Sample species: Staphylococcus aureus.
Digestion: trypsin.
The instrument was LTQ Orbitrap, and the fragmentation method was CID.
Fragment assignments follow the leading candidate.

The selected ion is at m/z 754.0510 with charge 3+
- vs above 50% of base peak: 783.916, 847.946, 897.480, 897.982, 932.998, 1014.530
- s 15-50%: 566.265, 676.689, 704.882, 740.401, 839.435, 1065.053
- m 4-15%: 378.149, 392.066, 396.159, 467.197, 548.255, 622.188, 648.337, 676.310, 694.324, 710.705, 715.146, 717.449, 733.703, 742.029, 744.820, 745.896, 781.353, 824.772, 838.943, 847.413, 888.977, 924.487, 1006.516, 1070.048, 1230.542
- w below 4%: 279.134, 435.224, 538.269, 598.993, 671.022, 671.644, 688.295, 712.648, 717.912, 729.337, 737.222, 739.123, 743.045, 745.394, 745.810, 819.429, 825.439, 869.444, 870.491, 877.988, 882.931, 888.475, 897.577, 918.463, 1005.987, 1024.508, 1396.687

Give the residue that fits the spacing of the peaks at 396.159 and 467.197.
gap=71.038; residue=alanine (A); residue mass=71.037

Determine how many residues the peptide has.
20 amino acid residues.

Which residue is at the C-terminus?
It is lysine (K).

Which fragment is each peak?
y6 (740.40) | y7 (869.44) | y7^2 (435.22) | y11^2 (648.34) | y12^2 (704.88) | y14^2 (783.92) | y15^2 (847.95) | y16^2 (897.48) | y17^2 (933.00) | y18^2 (1014.53) | y18^3 (676.69) | y19^2 (1065.05) | b3 (396.16) | b4 (467.20) | b5 (566.27) | b6 (694.32) | b7 (781.35) | y15-H2O^2 (838.94) | y15-NH3^2 (839.44) | y16-H2O^2 (888.48) | y17-NH3^2 (924.49) | b3-H2O (378.15) | b5-H2O (548.26) | b6-H2O (676.31) | a5 (538.27) | y16-H2O^2 iso1 (888.98) | y16^2 iso1 (897.98)

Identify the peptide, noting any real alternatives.
1. MTYAVQSALQQAVELSQQHK [99%]